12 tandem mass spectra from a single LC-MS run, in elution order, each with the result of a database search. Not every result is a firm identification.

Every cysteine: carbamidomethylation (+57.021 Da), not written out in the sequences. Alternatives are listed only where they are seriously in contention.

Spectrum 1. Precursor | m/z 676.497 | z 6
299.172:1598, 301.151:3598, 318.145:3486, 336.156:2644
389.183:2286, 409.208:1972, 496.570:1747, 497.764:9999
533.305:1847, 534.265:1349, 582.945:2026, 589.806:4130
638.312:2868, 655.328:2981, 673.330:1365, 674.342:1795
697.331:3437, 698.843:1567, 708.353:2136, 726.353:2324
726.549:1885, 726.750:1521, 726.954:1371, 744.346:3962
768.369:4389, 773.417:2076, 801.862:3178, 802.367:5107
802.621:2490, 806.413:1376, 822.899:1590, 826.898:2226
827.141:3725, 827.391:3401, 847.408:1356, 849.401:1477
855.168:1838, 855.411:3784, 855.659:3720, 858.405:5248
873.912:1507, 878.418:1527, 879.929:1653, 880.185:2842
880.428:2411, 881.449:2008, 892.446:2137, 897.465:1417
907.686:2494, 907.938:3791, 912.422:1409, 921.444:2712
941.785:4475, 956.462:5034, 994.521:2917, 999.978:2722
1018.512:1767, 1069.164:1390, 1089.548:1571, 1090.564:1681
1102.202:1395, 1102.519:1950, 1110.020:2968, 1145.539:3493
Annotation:
int AQV 299.172
int TAQ 301.151
b3-H2O 318.145
b3 336.156
b4-H2O 389.183
y3 409.208
y12^3 496.570
int PGEIH 534.265
y11-H2O^2 655.328
y5 697.331
y12^2 744.346
y6 768.369
y13^2 801.862
y13^2+i 802.367
y22^3 847.408
y14-H2O^2 849.401
y14^2 858.405
y7 881.449
y15^2 907.938
y25^3 941.785
y16^2 956.462
y17^2 999.978
y8 1018.512
y28^3 1069.164
y9 1089.548
y19^2 1110.020
y20^2 1145.539
Candidates, best first: {"SFTAQVIVMNHPGEIHAGYSPVLDCHTAHIACKFDK with an M+3 precursor": "85%", "SFTAQVIVMN(+0.98)HPGEIHAGYSPVLDCHTAHIACKFDK with an M+2 precursor": "10%"}
The extra dalton could be deamidation or an isotope peak.

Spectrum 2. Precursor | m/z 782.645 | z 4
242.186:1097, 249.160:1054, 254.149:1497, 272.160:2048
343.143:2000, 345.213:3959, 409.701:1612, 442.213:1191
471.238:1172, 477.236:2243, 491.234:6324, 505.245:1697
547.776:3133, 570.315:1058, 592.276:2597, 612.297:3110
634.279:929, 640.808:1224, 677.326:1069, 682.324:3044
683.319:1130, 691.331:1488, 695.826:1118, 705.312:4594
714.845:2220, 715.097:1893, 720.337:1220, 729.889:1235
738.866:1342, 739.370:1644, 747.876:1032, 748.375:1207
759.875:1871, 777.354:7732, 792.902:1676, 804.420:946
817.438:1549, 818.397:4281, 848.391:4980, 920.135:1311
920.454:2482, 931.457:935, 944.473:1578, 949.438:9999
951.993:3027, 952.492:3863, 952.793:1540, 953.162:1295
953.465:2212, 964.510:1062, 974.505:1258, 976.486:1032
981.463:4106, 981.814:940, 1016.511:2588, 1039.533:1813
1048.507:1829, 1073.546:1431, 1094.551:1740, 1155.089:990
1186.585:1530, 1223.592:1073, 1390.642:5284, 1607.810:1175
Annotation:
int LK 242.186
int GTL-H2O 254.149
int GTL 272.160
int PNM 343.143
y3 345.213
b7^2 409.701
int PNMV 442.213
int KPNM 471.238
b8^2 491.234
y4 505.245
b9^2 547.776
y5 592.276
b10^2 612.297
b11^2 640.808
b12-H2O^2 682.324
b12^2 691.331
y13^2 695.826
b6 705.312
y6 720.337
b13-H2O^2 738.866
b13-H2O^2+i 739.370
b13^2 747.876
b13^2+i 748.375
y14^2 759.875
y7 777.354
b14^2 804.420
b7 818.397
y8 848.391
y9 949.438
y18^2 951.993
y18^2+i 952.492
a8 953.465
b8 981.463
y19^2 1016.511
b18^2 1039.533
y10 1048.507
b9 1094.551
b10 1223.592
y13 1390.642
b14 1607.810
Candidates, best first: {"ALMDHHIYLEGTLLKPNMVTAGQSCPTK with an M+2 precursor": "99%"}
Protein's organism: Nematostella vectensis

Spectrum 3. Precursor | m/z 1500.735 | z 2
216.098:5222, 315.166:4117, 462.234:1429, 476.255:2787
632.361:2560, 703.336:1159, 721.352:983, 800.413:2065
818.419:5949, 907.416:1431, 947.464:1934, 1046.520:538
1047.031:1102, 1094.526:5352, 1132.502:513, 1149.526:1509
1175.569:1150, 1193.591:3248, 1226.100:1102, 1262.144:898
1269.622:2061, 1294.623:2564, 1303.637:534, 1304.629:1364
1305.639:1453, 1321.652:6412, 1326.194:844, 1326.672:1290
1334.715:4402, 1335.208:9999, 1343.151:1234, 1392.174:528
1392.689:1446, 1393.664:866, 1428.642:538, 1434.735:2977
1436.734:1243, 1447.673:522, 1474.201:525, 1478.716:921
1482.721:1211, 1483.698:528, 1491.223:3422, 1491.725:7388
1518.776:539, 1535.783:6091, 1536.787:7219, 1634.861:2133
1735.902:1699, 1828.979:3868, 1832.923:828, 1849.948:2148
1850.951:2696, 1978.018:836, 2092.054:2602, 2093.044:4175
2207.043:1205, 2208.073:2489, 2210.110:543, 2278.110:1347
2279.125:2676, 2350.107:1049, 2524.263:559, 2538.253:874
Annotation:
b2 216.098
b3 315.166
b4 462.234
y4 476.255
y5 632.361
b7-H2O 703.336
b7 721.352
y7-H2O 800.413
y7 818.419
b9 907.416
y8 947.464
y18^2 1047.031
y9 1094.526
b11-H2O 1132.502
y21^2 1175.569
y10 1193.591
y22^2 1226.100
y23^2 1269.622
y11-H2O 1303.637
y11-NH3 1304.629
y11-NH3+i 1305.639
y11 1321.652
y24^2 1343.151
y25^2 1392.689
y12 1434.735
parent-H2O^2 1491.223
parent-NH3^2 1491.725
y13-NH3 1518.776
y13 1535.783
y13+i 1536.787
y14 1634.861
y15 1735.902
y16-NH3 1832.923
y16 1849.948
y16+i 1850.951
y17 1978.018
y18 2093.044
y19 2208.073
y20 2279.125
y21 2350.107
y23 2538.253
Candidates, best first: {"SQVFSTAADN(+0.98)QNTVTIQVFEGERPMTK with an M+1 precursor": "50%", "SQVFSTAADNQN(+0.98)TVTIQVFEGERPMTK with an M+1 precursor": "25%", "SQVFSTAADNQ(+0.98)NTVTIQVFEGERPMTK with an M+1 precursor": "10%"}
Protein's organism: Nematostella vectensis

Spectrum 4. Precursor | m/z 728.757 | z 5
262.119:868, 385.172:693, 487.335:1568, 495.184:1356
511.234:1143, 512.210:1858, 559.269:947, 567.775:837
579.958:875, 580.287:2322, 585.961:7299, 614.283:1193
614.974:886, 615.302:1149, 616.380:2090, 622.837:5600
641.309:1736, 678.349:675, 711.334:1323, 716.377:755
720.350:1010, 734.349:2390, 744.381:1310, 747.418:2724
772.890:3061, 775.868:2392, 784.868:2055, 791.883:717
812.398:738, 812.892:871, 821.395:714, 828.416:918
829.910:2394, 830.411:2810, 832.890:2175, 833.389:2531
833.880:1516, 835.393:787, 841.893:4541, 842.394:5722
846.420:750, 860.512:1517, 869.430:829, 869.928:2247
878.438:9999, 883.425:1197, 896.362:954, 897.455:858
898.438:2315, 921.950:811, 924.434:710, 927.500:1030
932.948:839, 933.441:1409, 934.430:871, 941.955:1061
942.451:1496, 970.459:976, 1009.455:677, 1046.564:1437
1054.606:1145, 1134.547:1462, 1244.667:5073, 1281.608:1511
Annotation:
b2 262.119
int GEPT 385.172
y4 487.335
b10^2 511.234
int PNGGGE 512.210
b11^2 567.775
y17^3 585.961
y18^3 614.974
y5 616.380
y11^2 622.837
b12^2 641.309
y12-H2O^2 678.349
b13^2 734.349
y14^2 744.381
y6 747.418
y15^2 772.890
b14-H2O^2 775.868
b14^2 784.868
y16-NH3^2 821.395
y16^2 829.910
y16^2+i 830.411
b15-H2O^2 832.890
b15-NH3^2 833.389
b15^2 841.893
b15^2+i 842.394
y17-H2O^2 869.430
y17-NH3^2 869.928
y17^2 878.438
b16^2 898.438
y18^2 921.950
b17-H2O^2 932.948
b17-NH3^2 933.441
b9 934.430
b17^2 941.955
b17^2+i 942.451
y9 1046.564
b11 1134.547
y11 1244.667
b12 1281.608
Candidates, best first: {"FNGGGHLNHSIFWTNLSPNGGGEPTGELMEAIKR with an M+2 precursor": "98%"}
Protein's organism: Nematostella vectensis

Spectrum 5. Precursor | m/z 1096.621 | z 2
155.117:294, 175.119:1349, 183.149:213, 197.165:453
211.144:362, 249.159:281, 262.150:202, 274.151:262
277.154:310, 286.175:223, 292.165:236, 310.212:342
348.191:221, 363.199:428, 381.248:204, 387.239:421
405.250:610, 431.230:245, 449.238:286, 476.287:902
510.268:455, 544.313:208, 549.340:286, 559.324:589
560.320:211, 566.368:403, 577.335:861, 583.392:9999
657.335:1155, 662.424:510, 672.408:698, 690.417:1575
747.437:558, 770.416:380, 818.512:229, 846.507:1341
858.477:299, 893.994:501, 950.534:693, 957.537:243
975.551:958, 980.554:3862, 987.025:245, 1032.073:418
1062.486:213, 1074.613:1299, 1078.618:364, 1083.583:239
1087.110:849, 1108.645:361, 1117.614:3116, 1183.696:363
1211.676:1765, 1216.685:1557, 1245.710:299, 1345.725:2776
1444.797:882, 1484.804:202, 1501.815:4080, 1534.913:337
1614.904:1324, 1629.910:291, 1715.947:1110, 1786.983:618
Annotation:
y1 175.119
int PL-CO 183.149
int PL 211.144
int YI-CO 249.159
y2 262.150
b2-H2O 274.151
int YI 277.154
int IAT 286.175
b2 292.165
int YIA 348.191
y3 363.199
b3-H2O 387.239
b3 405.250
int YIAT 449.238
b4 476.287
y4 510.268
a5 549.340
b5-H2O 559.324
b5 577.335
y5 657.335
a6 662.424
b6-H2O 672.408
b6 690.417
b7 747.437
y6 770.416
a8 818.512
b8 846.507
y15^2 858.477
y16^2 893.994
y17^2 950.534
b9-H2O 957.537
b9 975.551
y8 980.554
y18^2 1032.073
b10 1074.613
parent-H2O^2 1087.110
y9 1117.614
b11 1211.676
y10 1216.685
y11 1345.725
y12 1444.797
y13 1501.815
y14 1614.904
y15 1715.947
y16 1786.983
Candidates, best first: {"KYIATLGVEVHPLIFFTSR with an M+1 precursor": "99%"}
Protein's organism: Nematostella vectensis

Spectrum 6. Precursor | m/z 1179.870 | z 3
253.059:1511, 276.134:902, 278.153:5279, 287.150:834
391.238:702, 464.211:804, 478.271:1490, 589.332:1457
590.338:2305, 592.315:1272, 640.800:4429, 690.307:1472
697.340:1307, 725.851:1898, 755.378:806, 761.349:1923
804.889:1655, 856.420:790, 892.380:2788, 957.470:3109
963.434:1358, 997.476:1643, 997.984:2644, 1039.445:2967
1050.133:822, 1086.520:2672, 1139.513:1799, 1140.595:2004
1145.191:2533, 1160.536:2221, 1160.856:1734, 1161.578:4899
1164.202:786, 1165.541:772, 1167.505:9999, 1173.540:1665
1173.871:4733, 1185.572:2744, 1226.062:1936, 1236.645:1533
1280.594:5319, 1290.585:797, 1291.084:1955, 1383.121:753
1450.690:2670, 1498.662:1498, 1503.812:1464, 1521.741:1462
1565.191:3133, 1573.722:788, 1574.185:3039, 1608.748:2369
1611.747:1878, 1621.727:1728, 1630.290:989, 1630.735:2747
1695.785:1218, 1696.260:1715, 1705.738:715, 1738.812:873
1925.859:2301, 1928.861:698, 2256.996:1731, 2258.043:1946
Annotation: -
Candidates, best first: none found

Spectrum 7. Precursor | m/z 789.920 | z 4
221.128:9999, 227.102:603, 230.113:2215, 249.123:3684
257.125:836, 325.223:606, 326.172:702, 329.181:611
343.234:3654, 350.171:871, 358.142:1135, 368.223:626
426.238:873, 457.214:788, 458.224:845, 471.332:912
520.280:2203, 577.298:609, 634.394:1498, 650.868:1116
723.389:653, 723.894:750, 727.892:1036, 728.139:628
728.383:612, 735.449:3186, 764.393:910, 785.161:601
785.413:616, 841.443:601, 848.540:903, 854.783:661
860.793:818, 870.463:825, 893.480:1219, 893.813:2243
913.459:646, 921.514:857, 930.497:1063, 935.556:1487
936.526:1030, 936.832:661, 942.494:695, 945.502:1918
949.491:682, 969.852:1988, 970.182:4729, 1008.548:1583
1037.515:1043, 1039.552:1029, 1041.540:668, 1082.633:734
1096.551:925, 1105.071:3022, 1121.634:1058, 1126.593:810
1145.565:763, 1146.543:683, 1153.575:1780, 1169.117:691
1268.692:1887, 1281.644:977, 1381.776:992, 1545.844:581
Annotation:
a2 221.128
int PE 227.102
int TQ 230.113
b2 249.123
y3-H2O 325.223
int TQV 329.181
y3 343.234
b3 350.171
int PEM 358.142
y6^2 368.223
int TQVE 458.224
y4 471.332
b5 577.298
y5 634.394
y6 735.449
parent-H2O^4 785.161
parent-NH3^4 785.413
y14^2 841.443
y23^3 893.480
y23^3+i 893.813
b8-NH3 930.497
y8 935.556
y25^3 969.852
y25^3+i 970.182
b18^2 1037.515
y9 1082.633
y19-NH3^2 1096.551
y19^2 1105.071
b20-H2O^2 1145.565
y20^2 1169.117
y11 1268.692
y12 1381.776
Candidates, best first: {"TFTQVEIKPEMIGHYLGEFSITYKPVK with an M+1 precursor": "99%"}
Protein's organism: Nematostella vectensis

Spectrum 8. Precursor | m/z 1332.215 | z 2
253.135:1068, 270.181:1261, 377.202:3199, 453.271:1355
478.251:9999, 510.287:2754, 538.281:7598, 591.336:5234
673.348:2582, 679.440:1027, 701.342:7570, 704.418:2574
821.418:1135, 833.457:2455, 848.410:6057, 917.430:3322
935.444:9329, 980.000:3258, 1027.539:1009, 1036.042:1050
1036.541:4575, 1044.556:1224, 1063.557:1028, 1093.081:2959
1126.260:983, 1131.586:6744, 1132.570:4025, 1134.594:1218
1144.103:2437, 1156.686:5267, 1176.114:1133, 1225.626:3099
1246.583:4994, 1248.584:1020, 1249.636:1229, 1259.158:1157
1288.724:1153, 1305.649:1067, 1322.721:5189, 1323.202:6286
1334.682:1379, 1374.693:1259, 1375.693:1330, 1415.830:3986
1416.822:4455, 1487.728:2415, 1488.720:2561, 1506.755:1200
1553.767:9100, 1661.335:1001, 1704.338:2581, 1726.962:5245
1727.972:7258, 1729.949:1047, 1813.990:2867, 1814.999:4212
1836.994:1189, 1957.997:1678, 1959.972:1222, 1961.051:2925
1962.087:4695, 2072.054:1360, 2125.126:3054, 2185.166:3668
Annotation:
b3 270.181
y3 377.202
int PLLE 453.271
y4 478.251
a5 510.287
b5 538.281
y5 591.336
a6 673.348
int PLLEII 679.440
b6 701.342
y6 704.418
y7 833.457
b7 848.410
b8-H2O 917.430
b8 935.444
b18-NH3^2 1027.539
b18^2 1036.042
b18^2+i 1036.541
b10 1131.586
b20-NH3^2 1134.594
y10 1156.686
b11 1246.583
b22-NH3^2 1249.636
b12 1374.693
b12+i 1375.693
y12 1415.830
y12+i 1416.822
b13-H2O 1487.728
b13-NH3 1488.720
y15 1726.962
y15+i 1727.972
y16 1813.990
y16+i 1814.999
b17 1957.997
y17 1961.051
Candidates, best first: {"VIGMHYFSPVDKMPLLEIITTEK with an M+2 precursor": "99%"}
Protein's organism: Nematostella vectensis

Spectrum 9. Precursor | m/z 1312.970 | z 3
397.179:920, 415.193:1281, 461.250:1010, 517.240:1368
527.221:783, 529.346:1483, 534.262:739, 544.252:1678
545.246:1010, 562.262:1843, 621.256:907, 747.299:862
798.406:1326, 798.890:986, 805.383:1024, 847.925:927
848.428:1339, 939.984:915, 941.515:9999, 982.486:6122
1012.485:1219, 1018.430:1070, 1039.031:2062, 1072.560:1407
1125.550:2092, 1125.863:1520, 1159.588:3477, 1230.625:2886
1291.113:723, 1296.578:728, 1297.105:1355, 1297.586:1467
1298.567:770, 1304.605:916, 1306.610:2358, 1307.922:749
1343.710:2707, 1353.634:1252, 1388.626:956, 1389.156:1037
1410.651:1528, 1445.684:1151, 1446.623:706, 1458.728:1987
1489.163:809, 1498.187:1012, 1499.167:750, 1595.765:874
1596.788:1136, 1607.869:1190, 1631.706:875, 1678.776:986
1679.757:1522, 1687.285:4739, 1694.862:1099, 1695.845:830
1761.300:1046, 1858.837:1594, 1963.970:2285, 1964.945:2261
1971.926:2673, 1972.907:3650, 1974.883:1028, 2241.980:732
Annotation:
b5-H2O 397.179
b5 415.193
y4 461.250
b6-H2O 544.252
b6-NH3 545.246
b6 562.262
y15^2 798.406
y16^2 847.925
y16^2+i 848.428
y9 941.515
y19^2 982.486
y20^2 1039.031
y10 1072.560
y11 1159.588
y12 1230.625
b23^2 1296.578
parent-NH3^3 1306.610
y13 1343.710
b25^2 1388.626
y14 1458.728
b27-NH3^2 1489.163
y15 1595.765
b14 1631.706
y30-NH3^2 1678.776
b31-NH3^2 1679.757
y30^2 1687.285
y16 1694.862
b16 1858.837
y19 1963.970
b17 1971.926
Candidates, best first: {"TGGQAFPQCVFDHWQVLPGDVHDLASMPGQVVANTR with an M+2 precursor": "85%"}

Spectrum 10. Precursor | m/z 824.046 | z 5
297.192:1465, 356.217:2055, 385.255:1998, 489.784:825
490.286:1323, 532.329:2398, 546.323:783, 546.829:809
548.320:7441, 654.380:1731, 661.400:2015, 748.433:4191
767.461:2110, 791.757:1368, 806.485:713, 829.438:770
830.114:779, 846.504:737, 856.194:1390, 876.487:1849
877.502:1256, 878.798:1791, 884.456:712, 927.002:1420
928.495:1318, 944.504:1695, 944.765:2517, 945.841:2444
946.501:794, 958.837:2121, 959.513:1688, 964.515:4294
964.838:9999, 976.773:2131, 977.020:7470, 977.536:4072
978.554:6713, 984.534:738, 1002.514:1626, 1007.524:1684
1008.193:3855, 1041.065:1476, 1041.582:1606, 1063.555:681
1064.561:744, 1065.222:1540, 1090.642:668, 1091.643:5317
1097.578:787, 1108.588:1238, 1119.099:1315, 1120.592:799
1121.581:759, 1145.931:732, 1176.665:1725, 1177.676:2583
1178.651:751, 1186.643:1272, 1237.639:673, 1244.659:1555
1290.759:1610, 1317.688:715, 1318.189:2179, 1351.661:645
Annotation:
y3 385.255
b10^2 489.784
b10^2+i 490.286
b11^2 546.323
b11^2+i 546.829
y4 548.320
b6 654.380
y5 661.400
y6 748.433
b7 767.461
b8-H2O 806.485
y7 876.487
y22^3 878.798
y16^2 959.513
y25^3 964.515
y8 977.536
b10 978.554
y26^3 1008.193
b11 1091.643
y9 1108.588
y20^2 1186.643
y10 1237.639
y22^2 1317.688
y22^2+i 1318.189
y11 1351.661
Candidates, best first: {"KPLSVELGPGIMGSIFDGIQRPLKDINEMTQSIYIPR with an M+3 precursor": "90%"}
Protein's organism: Nematostella vectensis

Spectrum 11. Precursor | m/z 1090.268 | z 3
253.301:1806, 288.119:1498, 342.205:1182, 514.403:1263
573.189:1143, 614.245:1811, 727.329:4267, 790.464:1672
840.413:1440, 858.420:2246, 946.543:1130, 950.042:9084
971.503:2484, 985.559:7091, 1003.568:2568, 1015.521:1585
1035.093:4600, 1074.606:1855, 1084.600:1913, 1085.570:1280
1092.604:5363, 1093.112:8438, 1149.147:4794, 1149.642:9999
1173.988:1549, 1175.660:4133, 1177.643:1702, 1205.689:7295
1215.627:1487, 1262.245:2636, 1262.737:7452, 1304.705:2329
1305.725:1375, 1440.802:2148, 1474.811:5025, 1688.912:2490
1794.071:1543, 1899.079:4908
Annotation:
b3 288.119
int DLL 342.205
b6-H2O 614.245
b7-H2O 727.329
y7 790.464
b8-H2O 840.413
b8 858.420
y9 946.543
y19^2 950.042
b9 971.503
y20^2 985.559
y10 1003.568
y21^2 1035.093
y11 1074.606
b10 1084.600
y22^2 1092.604
y22^2+i 1093.112
y23^2 1149.147
y23^2+i 1149.642
y12 1175.660
y24^2 1205.689
y25^2 1262.245
y25^2+i 1262.737
y13 1304.705
y15 1474.811
y17 1688.912
y19 1899.079
Candidates, best first: {"SEATQDLLLLDVAPLTLGLETAGGVMTAAIKR with an M+1 precursor": "99%"}
Protein's organism: Nematostella vectensis

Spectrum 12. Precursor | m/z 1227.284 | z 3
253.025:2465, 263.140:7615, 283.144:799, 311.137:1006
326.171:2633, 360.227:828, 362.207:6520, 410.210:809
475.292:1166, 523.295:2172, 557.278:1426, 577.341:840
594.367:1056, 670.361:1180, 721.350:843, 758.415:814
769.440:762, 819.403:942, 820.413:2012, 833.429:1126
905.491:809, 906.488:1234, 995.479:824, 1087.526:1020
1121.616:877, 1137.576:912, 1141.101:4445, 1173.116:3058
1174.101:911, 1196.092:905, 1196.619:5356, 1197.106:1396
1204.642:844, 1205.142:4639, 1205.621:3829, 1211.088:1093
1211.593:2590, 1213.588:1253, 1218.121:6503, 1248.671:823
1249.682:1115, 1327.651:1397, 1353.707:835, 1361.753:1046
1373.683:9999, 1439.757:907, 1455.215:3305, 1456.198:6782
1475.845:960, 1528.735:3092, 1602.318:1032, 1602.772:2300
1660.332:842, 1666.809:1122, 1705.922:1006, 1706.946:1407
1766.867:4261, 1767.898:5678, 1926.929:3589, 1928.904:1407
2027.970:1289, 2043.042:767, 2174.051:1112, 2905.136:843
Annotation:
b2 263.140
int PLD 326.171
int VLF 360.227
b3 362.207
b4 475.292
b6 769.440
y8 995.479
y19^2 1137.576
y20^2 1211.088
y20^2+i 1211.593
y10 1213.588
y23^2 1373.683
y12 1439.757
y24^2 1455.215
y25^2 1528.735
y15 1766.867
y16 1926.929
Candidates, best first: {"YVVLFFYPLDFTFVCPTEIIAFSDRVDEFK with an M+2 precursor": "90%"}
Protein's organism: Nematostella vectensis

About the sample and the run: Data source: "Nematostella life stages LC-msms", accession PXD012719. organism=Nematostella vectensis. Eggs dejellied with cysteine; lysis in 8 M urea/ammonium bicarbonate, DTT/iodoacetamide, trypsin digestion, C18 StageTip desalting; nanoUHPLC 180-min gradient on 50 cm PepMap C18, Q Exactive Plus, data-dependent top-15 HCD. Peptides were produced with trypsin as the protease. The method of fragmentation was HCD.